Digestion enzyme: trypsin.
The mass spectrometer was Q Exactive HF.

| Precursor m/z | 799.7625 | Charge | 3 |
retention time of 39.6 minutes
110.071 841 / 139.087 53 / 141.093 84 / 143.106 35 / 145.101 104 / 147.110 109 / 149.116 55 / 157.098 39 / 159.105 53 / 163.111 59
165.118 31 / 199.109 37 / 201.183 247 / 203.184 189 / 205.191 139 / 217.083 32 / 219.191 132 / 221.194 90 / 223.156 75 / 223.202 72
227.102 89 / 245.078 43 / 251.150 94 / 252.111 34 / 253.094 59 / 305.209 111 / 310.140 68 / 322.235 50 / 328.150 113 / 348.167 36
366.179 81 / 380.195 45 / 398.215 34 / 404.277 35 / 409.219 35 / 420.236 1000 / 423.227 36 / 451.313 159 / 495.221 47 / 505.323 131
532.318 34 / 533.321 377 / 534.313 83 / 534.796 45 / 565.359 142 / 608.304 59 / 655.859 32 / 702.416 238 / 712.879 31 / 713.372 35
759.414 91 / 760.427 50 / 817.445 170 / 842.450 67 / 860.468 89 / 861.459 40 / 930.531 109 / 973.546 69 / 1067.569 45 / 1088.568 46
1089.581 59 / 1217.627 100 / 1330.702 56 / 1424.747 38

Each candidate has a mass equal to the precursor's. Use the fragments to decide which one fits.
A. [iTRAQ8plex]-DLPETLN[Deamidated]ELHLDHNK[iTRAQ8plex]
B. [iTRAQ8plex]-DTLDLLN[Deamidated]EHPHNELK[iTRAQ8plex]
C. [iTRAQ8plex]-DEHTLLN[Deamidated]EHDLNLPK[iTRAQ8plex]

A. b and y ion matches: 16 for A, 2 for B and 2 for C.

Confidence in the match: high
Explained peaks:
420.24 b1
110.07 imm(H)
533.32 b2
702.42 y3
817.45 y4
451.31 y1
565.36 y2
505.32 a2
328.15 PET internal
305.21 intact tag
930.53 y5
1217.63 b8
251.15 LH internal
759.41 b4
860.47 b5
227.10 PE internal
366.18 HLD internal
223.16 LH-CO internal
973.55 b6
310.14 PET-H2O internal
842.45 b5-H2O
1089.58 b7 M+1
253.09 DH internal
1330.70 b9
760.43 y10-H2O^2
495.22 N[Deamidated]ELH internal
1088.57 b7
1067.57 y6
245.08 N[Deamidated]E internal
1424.75 y9
217.08 N[Deamidated]E-CO internal
712.88 y9^2